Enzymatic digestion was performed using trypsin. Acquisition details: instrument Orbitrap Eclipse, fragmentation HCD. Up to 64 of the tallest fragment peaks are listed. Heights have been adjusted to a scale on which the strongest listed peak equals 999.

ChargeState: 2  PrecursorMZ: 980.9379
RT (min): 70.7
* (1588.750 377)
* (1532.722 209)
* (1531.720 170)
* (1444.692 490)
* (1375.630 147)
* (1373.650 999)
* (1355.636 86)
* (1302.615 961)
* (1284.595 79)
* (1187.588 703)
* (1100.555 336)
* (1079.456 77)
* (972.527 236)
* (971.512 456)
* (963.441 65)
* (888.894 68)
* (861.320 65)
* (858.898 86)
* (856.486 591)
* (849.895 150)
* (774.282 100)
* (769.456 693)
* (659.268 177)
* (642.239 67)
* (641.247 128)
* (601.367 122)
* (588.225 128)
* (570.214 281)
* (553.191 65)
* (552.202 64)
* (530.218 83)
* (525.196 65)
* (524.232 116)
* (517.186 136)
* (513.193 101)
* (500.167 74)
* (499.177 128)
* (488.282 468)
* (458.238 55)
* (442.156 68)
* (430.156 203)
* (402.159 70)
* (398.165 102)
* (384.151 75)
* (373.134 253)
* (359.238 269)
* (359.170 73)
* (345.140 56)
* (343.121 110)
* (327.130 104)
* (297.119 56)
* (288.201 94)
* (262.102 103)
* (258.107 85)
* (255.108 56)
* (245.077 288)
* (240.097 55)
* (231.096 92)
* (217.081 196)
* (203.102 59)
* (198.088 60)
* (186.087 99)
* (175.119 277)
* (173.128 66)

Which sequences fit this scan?
DEQGSAADSEDSPAIEAIR (firm, 99%)

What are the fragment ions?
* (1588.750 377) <y16>
* (1532.722 209) <y15 isotope>
* (1531.720 170) <y15>
* (1444.692 490) <y14>
* (1375.630 147) <none>
* (1373.650 999) <y13>
* (1355.636 86) <y13-18>
* (1302.615 961) <y12>
* (1284.595 79) <y12-18>
* (1187.588 703) <y11>
* (1100.555 336) <y10>
* (1079.456 77) <none>
* (972.527 236) <none>
* (971.512 456) <y9>
* (963.441 65) <none>
* (888.894 68) <none>
* (861.320 65) <b9>
* (858.898 86) <y17^2>
* (856.486 591) <y8>
* (849.895 150) <y17-18^2>
* (774.282 100) <b8>
* (769.456 693) <y7>
* (659.268 177) <b7>
* (642.239 67) <b7-17>
* (641.247 128) <b7-18>
* (601.367 122) <y5>
* (588.225 128) <b6>
* (570.214 281) <b6-18>
* (553.191 65) <none>
* (552.202 64) <none>
* (530.218 83) <none>
* (525.196 65) <none>
* (524.232 116) <none>
* (517.186 136) <b5>
* (513.193 101) <none>
* (500.167 74) <b5-17>
* (499.177 128) <b5-18>
* (488.282 468) <y4>
* (458.238 55) <none>
* (442.156 68) <none>
* (430.156 203) <b4>
* (402.159 70) <a4>
* (398.165 102) <none>
* (384.151 75) <none>
* (373.134 253) <b3>
* (359.238 269) <y3>
* (359.170 73) <none>
* (345.140 56) <a3>
* (343.121 110) <none>
* (327.130 104) <none>
* (297.119 56) <none>
* (288.201 94) <y2>
* (262.102 103) <none>
* (258.107 85) <int. EQ>
* (255.108 56) <none>
* (245.077 288) <b2>
* (240.097 55) <int. EQ-18>
* (231.096 92) <none>
* (217.081 196) <a2>
* (203.102 59) <none>
* (198.088 60) <none>
* (186.087 99) <int. QG>
* (175.119 277) <y1>
* (173.128 66) <none>

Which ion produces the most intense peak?
That peak, m/z 1373.650, is y13: the last 13 residues (ADSEDSPAIEAIR), charge 1+.

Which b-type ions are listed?
b2, b3, b4, b5, b6, b7, b8 and b9.